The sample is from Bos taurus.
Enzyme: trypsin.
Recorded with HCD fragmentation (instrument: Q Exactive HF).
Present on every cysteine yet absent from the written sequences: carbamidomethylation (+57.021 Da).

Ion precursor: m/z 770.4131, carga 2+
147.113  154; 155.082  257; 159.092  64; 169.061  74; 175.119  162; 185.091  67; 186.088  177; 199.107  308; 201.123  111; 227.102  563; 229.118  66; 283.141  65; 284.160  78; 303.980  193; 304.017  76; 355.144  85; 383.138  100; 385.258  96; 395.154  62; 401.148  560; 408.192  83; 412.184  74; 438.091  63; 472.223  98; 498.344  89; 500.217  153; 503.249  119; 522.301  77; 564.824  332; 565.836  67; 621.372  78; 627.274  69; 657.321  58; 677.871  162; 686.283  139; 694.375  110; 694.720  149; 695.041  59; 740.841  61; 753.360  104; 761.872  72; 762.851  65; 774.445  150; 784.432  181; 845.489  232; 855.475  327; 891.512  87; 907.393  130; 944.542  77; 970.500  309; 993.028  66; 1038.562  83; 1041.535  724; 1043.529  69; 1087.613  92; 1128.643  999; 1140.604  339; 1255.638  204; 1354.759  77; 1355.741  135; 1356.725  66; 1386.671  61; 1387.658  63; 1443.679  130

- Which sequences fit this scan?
  ANPEPSVAFELPLR
P(correct): 0.99

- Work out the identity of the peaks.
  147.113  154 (?); 155.082  257 (?); 159.092  64 (?); 169.061  74 (b2-NH3); 175.119  162 (y1); 185.091  67 (?); 186.088  177 (b2); 199.107  308 (?); 201.123  111 (?); 227.102  563 (?); 229.118  66 (?); 283.141  65 (b3); 284.160  78 (int(PSV)); 303.980  193 (?); 304.017  76 (?); 355.144  85 (?); 383.138  100 (?); 385.258  96 (y3); 395.154  62 (b4-NH3); 401.148  560 (?); 408.192  83 (?); 412.184  74 (b4); 438.091  63 (?); 472.223  98 (?); 498.344  89 (y4); 500.217  153 (?); 503.249  119 (?); 522.301  77 (?); 564.824  332 (y10++); 565.836  67 (?); 621.372  78 (?); 627.274  69 (?); 657.321  58 (?); 677.871  162 (y12++); 686.283  139 (?); 694.375  110 (?); 694.720  149 (?); 695.041  59 (?); 740.841  61 (?); 753.360  104 (?); 761.872  72 (?); 762.851  65 (?); 774.445  150 (y6); 784.432  181 (?); 845.489  232 (y7); 855.475  327 (?); 891.512  87 (?); 907.393  130 (?); 944.542  77 (y8); 970.500  309 (?); 993.028  66 (?); 1038.562  83 (?); 1041.535  724 (?); 1043.529  69 (?); 1087.613  92 (?); 1128.643  999 (y10); 1140.604  339 (?); 1255.638  204 (?); 1354.759  77 (y12); 1355.741  135 (?); 1356.725  66 (?); 1386.671  61 (?); 1387.658  63 (?); 1443.679  130 (?)

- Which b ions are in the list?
  b2, b3 and b4.